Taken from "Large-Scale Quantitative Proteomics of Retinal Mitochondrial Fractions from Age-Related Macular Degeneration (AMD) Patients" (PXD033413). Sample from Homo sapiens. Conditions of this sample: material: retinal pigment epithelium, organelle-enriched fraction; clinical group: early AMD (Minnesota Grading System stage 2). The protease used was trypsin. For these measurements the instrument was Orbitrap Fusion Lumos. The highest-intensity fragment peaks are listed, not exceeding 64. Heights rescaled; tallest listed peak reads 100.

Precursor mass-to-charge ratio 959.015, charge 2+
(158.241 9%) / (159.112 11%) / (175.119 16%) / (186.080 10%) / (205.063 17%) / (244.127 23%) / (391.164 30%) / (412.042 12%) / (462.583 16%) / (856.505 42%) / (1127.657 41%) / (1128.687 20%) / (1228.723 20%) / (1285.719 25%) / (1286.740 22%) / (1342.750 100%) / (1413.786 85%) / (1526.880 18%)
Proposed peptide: SVGM[+15.9949]IAGGTGITPMLQVIR
Certainty: 99%
Elemental formula: C82H145N23O25S2 | Share of listed intensity explained: 79% | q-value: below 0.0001 | Organism: Homo sapiens | Measured neutral mass: 1916.015 Da | Order taken from the database: S1-G3, G8-T9, G10-T12, P13-I18
Explained peaks: a(2) 159.11 | y(1) 175.12 | internal-GM[+15.9949] 205.06 | b(3) 244.13 | b(4) 391.16 | y(7) 856.51 | y(10) 1127.66 | y(12) 1285.72 | y(13) 1342.75 | y(14) 1413.79 | y(15) 1526.88